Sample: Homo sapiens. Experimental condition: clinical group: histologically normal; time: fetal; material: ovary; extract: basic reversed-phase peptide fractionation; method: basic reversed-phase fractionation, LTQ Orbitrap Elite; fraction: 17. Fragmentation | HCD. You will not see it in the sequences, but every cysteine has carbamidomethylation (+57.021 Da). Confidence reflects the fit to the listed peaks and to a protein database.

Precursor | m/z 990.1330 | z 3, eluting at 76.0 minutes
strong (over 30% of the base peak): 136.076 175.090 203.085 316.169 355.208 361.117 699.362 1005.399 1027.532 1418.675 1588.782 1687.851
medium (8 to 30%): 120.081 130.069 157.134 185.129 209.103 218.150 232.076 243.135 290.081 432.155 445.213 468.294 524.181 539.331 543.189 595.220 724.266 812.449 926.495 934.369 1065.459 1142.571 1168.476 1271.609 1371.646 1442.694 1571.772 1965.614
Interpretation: MALQ(+0.98)EACEAYLVGLFEDTNLCAIHAK
Confidence: 99%
Mods: deamidation on Q4
Error: -1.5 ppm
Share of listed intensity explained: 91%
Cleavages seen: 19 of 25
Taxon: Homo sapiens
Matched peaks:
218.15  y2
355.21  y3
468.29  y4
539.33  y5
699.36  y6
812.45  y7
926.50  y8
1027.53  y9
1142.57  y10
1271.61  y11
1418.68  y12
1588.78  y14
1687.85  y15
203.09  b2
316.17  b3
445.21  b4
934.37  b8
1005.40  b9
1168.48  b10
1571.77  y14-NH3
175.09  a2
157.13  internal AL-CO
185.13  internal AL
209.10  internal HA
232.08  internal AC
243.14  internal LQ(+0.98)
290.08  internal CE
361.12  internal EAC
432.16  internal ACEA
524.18  internal CEAY
120.08  imm(F)
136.08  imm(Y)